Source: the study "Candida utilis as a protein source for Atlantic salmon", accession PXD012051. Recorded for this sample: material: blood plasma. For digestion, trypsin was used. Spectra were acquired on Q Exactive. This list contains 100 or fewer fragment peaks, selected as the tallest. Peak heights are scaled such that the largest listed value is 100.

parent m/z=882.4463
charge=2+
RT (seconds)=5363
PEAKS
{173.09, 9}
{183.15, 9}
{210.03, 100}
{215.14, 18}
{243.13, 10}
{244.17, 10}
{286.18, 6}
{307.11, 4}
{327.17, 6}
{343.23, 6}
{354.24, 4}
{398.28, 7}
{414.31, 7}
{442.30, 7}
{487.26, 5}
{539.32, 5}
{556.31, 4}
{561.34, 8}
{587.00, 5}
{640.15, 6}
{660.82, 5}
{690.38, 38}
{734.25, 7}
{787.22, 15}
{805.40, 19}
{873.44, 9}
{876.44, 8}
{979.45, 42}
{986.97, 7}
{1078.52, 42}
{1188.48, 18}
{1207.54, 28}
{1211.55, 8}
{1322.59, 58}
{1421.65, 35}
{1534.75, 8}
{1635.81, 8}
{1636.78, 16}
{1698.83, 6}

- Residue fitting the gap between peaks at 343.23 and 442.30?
  It works out to 99.07, which fits valine (V) (residue mass 99.07).

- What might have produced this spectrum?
  KTLVDEVCADESVLSR - secure

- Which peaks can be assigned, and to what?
  1322.59 is y12 | 1078.52 is y10 | 979.45 is y9 | 690.38 is y6 | 1421.65 is y13 | 1207.54 is y11 | 805.40 is y7 | 215.14 is int TL | 873.44 is parent-18(2+) | 561.34 is y5 | 1635.81 is y15 | 1534.75 is y14 | 876.44 is y8 | 414.31 is a4 | 442.30 is b4 | 343.23 is b3 | 539.32 is b5-18

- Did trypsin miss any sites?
  The number of missed sites is 1: after K1.

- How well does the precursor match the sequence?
  The theoretical m/z is 882.4458, which gives an error of +0.5 ppm.

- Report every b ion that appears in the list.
  b3 and b4.

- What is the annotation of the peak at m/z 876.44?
  m/z 876.44 is labelled y8, which refers to the last 8 residues (ADESVLSR), charge 1+.